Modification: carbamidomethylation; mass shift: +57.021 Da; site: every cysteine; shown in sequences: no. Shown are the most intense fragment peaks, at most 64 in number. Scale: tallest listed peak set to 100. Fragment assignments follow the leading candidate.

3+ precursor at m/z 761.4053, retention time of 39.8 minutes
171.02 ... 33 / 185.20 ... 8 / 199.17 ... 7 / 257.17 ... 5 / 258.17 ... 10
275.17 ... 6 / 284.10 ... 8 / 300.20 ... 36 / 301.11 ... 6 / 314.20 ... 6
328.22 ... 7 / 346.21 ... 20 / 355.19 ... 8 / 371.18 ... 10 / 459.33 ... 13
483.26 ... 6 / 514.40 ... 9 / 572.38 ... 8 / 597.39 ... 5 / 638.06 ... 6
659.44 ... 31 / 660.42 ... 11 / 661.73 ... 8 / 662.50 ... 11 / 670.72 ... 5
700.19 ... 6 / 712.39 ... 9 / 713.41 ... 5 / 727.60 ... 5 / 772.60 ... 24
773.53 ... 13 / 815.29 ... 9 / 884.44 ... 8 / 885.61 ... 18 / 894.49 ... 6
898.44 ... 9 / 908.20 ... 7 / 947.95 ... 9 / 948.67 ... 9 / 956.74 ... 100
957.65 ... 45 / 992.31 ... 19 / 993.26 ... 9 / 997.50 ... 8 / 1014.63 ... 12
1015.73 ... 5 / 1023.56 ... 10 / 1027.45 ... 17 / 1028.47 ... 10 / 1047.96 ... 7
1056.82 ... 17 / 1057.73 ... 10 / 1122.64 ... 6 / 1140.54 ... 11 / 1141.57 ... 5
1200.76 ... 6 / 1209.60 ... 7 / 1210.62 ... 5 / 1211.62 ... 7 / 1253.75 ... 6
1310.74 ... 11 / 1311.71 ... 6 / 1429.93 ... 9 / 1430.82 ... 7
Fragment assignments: y_2 = 275.17 | y_3 = 346.21 | y_4 = 459.33 | y_5 = 572.38 | y_6 = 659.44 | y_7 = 772.60 | y_8 = 885.61 | y_9 = 1014.63 | y_10 = 1200.76 | y_12 = 1429.93 | y_14++ = 815.29 | y_16++ = 908.20 | y_17++ = 956.74 | y_17+++ = 638.06 | y_18++ = 992.31 | y_18+++ = 661.73 | y_19++ = 1056.82 | b_2 = 171.02 | b_3 = 300.20 | b_4 = 371.18 | y_2-H2O = 257.17 | y_2-NH3 = 258.17 | y_3-H2O = 328.22 | y_6 isotope = 660.42 | y_7 isotope = 773.53 | y_9 isotope = 1015.73 | y_12 isotope = 1430.82
Leading candidate: AVEAPGEAKNDWEIISLIAQK
Est. probability: 0.99
PTMs: none | Elemental formula: C102H164N26O33 | Theoretical neutral mass: 2281.1954 Da | Mass error: -0.6 ppm | Bond coverage: 15 of 20 | Neutral mass: 2281.194 Da | Order not fixed by the main ion series: A1-V2, G6-E7, A8-K9, N10-D11, Q20-K21

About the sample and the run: Sample conditions: organism: enrichment culture (Acetobacterium wieringae and Comamonas sp.); material: cells; medium: H2/bicarbonate minimal medium; treatment: isoprene; time: 10 days. The peptides come from proteins digested with trypsin. MS/MS on Orbitrap Fusion Lumos, fragmentation by HCD. Expect fragment mass errors of up to 0.5 m/z.